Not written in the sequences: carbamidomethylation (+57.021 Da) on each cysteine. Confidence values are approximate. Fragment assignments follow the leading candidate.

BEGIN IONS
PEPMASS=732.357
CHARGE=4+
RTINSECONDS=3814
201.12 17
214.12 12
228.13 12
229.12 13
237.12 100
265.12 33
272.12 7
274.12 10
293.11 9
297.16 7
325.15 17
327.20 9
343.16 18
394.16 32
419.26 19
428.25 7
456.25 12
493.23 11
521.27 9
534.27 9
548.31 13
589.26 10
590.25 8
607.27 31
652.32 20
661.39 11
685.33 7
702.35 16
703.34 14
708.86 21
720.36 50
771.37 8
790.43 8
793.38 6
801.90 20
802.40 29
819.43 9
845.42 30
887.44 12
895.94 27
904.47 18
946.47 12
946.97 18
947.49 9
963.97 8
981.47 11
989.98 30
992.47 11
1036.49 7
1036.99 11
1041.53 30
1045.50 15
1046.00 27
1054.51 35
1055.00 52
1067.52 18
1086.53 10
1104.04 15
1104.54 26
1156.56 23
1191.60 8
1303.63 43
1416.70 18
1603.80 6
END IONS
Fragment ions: y4 419.26; y5 +E 548.31; y6 +I 661.39; y7 +E 790.43; y8 +N 904.47; y9 +H 1041.53; y9++ 521.27; y10 +D 1156.56; y11 +F 1303.63; y11++ 652.32; y12 +L 1416.70; y12++ 708.86; y13++ +W 801.90; y14++ +S 845.42; y15++ +T 895.94; y16++ +T 946.47; y17++ +S 989.98; y18++ +E 1054.51; y18+++ 703.34; y19++ +V 1104.04; b2 +TY 265.12; b3 +E 394.16; b4 +V 493.23; b5 +N 607.27; b6 +I 720.36; b7 +V 819.43; y8-NH3 887.44; y13-NH3++ 793.38; y17-NH3++ 981.47; y18-H2O++ 1045.50; y18-NH3++ 1046.00; b5-H2O 589.26; b5-NH3 590.25; b6-H2O 702.35; b7-NH3 802.40; a2 237.12; internal-EV-CO 201.12; internal-VN 214.12; internal-NI 228.13; internal-EV 229.12; internal-SW 274.12; internal-YE 293.11; internal-EVN-H2O 325.15; internal-VNI 327.20; internal-EVN 343.16; internal-EVNI 456.25; y16++ isotope 946.97; y18++ isotope 1055.00; y19++ isotope 1104.54
Best candidate: TYEVNIVESTTSWLFDHNEIEGSKK
Confidence: 0.99
Other candidates: none
Formula: C130H196N32O45
Bonds covered: 20 of 24
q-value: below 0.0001
From protein: Peptidase M24 domain-containing protein (FUG_LOCUS245033, A0A2H3FHM6)
Location: 199-223
Protein's organism: Gibberella zeae
Neutral mass: 2925.399 Da
Residues the ladder does not order: T1-Y2, G22-K25

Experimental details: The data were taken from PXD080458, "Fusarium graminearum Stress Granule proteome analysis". Sample: Fusarium graminearum. Protease for the digest: trypsin. The instrument was Q Exactive.